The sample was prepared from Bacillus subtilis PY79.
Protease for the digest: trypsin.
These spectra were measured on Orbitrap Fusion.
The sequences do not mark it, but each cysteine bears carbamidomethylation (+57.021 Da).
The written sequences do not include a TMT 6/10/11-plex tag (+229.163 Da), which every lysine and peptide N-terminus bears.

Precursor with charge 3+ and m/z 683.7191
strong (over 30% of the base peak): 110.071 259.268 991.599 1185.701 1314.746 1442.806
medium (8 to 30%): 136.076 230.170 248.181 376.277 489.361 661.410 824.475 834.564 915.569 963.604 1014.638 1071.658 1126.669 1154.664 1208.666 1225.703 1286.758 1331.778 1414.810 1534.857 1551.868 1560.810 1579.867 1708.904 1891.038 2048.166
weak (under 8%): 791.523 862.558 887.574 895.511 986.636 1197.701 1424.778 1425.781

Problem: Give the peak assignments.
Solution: 376.277 y1 +K, 489.361 y2 +I, 661.410 y4 +GD, 824.475 y5 +Y, 895.511 y6 +A, 791.523 b3 +KFG, 862.558 b4 +A, 991.599 b5 +E, 1154.664 b6 +Y, 1225.703 b7 +A, 1560.810 b10 +YGD, 1208.666 b7-NH3, 834.564 a4, 963.604 a5, 1126.669 a6, 1197.701 a7, 136.076 Imm-Y, 230.170 cleaved tag

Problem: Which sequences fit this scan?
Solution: KFGAEYAYGDIK
Estimated probability: 0.90